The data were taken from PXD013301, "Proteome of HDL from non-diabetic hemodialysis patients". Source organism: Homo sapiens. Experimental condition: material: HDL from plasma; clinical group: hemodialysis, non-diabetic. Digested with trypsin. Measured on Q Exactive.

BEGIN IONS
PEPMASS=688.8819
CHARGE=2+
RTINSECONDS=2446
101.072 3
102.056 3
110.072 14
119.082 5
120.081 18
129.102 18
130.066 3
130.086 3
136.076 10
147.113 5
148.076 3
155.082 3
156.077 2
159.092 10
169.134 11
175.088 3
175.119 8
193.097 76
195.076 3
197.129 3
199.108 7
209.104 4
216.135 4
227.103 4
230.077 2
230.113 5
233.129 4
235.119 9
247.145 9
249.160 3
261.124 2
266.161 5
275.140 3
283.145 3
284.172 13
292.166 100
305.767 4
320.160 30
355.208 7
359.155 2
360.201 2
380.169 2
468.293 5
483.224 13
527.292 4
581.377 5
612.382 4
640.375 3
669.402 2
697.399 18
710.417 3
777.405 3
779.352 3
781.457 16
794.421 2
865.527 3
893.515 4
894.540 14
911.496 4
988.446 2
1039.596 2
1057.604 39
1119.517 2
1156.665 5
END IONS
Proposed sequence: [+57.0215]-YVYIAELLAHK, probability 80%
Neutral mass: 1375.749 Da
Ion assignments:
y1	147.113
y2	284.172
y3	355.208
y4	468.293
y5	581.377
y6	710.417
y7	781.457
y8	894.540
y9	1057.604
y10	1156.665
b2	320.160
b3	483.224
y1-H2O	129.102
y1-NH3	130.086
y2-H2O	266.161
y9-H2O	1039.596
a1	193.097
a2	292.166
int. AH	209.104
E immonium	102.056
H immonium	110.072
Y immonium	136.076